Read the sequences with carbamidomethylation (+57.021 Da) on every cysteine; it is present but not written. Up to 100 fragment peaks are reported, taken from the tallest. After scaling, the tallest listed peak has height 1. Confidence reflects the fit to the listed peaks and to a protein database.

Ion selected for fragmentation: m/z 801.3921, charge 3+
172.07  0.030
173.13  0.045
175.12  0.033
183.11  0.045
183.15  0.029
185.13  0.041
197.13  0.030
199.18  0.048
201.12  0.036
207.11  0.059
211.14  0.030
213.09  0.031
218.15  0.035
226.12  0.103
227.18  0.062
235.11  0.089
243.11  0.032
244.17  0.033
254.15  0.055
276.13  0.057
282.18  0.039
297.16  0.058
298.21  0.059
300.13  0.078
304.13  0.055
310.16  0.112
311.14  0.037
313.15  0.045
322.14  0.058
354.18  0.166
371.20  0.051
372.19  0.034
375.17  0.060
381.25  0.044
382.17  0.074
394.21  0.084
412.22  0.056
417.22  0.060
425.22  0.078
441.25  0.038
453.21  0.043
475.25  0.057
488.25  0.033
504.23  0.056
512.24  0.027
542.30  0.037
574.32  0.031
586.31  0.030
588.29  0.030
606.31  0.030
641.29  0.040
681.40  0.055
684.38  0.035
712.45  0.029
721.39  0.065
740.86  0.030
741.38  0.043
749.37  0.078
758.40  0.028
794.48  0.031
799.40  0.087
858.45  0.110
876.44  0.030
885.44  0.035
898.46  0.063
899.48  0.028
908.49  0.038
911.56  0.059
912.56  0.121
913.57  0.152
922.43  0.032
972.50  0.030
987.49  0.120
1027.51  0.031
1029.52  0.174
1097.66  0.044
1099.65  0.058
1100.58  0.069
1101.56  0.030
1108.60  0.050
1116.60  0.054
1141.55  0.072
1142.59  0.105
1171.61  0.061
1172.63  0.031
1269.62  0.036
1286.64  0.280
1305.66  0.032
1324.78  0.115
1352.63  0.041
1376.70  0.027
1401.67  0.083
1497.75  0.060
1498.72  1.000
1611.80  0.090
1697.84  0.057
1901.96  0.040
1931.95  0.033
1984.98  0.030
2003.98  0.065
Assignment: GANGVAYASLPDN[Deamidated]AIEHFVEQAK 99%
Theoretical neutral mass: 2401.1550 Da
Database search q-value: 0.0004
Protein match: Pyruvate carboxylase (SMACR_05967, A0A8S8ZUM7)
Location: 618-640
Taxon: Sordaria macrospora
Order not shown by the fragments: G1-N3, A6-Y7, A8-S9, E20-Q21, A22-K23
Annotated peaks: 1498.72: y13, 1286.64: y11, 987.49: y8, 858.45: y7, 1611.80: y14, 1401.67: y12, 300.13: b4, 382.17: b5-NH3, 1100.58: y9, 721.39: y6, 2003.98: y18, 1171.61: y10, 322.14: int. YAS, 475.25: y4, 304.13: int. YAS-H2O, 453.21: b6-NH3, 201.12: y2-NH3, 1269.62: y11-NH3, 218.15: y2, 885.44: y16^2, 243.11: b3, 574.32: y5, 740.86: y13-H2O^2, 586.31: y10^2, 876.44: y16-H2O^2, 512.24: int. PDN[Deamidated]AI

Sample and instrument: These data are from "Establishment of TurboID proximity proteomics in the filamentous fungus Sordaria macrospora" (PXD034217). Species of origin: Sordaria macrospora. Sample details: material: mycelium; medium: Sordaria Westergaard's medium with 50 nM biotin and 40 mg/L arginine; time: 4 days growth; treatment: biotin boost 10 µM, 30 min; extract: biotin affinity purification (Strep-Tactin). Proteins were subjected to digestion with trypsin. Measurements were performed with Q Exactive HF as the instrument. Where isotope peaks gave a fragment's charge, it was converted to its singly charged m/z.